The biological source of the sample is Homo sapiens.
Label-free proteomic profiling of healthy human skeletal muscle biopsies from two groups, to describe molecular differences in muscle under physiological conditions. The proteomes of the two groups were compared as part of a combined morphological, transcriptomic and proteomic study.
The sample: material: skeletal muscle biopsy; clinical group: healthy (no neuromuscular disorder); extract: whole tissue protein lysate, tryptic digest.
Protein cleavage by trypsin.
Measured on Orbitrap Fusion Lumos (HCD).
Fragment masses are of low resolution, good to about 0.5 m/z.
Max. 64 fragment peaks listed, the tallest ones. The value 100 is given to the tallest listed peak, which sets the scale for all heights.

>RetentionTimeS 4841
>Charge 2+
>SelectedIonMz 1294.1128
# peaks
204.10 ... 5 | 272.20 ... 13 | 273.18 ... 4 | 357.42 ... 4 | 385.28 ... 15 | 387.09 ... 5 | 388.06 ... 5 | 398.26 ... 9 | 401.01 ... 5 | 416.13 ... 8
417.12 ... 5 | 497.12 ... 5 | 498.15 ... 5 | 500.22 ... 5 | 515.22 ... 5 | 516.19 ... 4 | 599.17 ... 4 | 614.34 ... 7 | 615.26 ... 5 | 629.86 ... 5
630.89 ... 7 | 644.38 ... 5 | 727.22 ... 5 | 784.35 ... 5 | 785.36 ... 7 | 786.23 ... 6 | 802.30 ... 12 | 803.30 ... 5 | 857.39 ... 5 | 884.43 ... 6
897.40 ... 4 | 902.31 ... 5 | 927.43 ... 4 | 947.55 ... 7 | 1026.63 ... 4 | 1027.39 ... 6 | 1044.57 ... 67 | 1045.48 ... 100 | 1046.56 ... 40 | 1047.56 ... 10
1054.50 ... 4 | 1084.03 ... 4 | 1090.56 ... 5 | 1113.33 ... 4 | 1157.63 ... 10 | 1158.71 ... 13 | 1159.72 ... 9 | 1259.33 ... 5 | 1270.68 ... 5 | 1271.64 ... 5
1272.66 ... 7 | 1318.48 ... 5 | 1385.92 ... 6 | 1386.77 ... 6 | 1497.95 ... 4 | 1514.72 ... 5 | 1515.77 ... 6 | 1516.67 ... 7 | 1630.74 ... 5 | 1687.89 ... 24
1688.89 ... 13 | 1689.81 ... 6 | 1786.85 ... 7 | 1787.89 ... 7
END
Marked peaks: 272.20 y2, 385.28 y3, 500.22 y4, 614.34 y5, 947.55 y8, 1044.57 y9, 1157.63 y10, 1270.68 y11, 1514.72 y13, 416.13 b5, 515.22 b6, 802.30 b9, 1026.63 y9-H2O, 398.26 b5-H2O, 497.12 b6-H2O, 784.35 b9-H2O, 785.36 b9-NH3, 1045.48 a12, 1515.77 a16, 803.30 b9 iso1, 1271.64 y11 iso1
Proposed peptides:
1. TGAGEVN[Deamidated]GDVGDEDLLPGYLNDIPR (85%)
Modifications: deamidation on N7 | Elemental formula: C110H171N29O43 | Explained intensity: 50% | Source protein: Kelch-like protein 41 (KLHL41, O60662) | Species: Homo sapiens | Measured neutral mass: 2586.211 Da | Residues the ladder does not order: T1-E5, N7-D9, V10-D12, E13-D14, G18-L20, P24-R25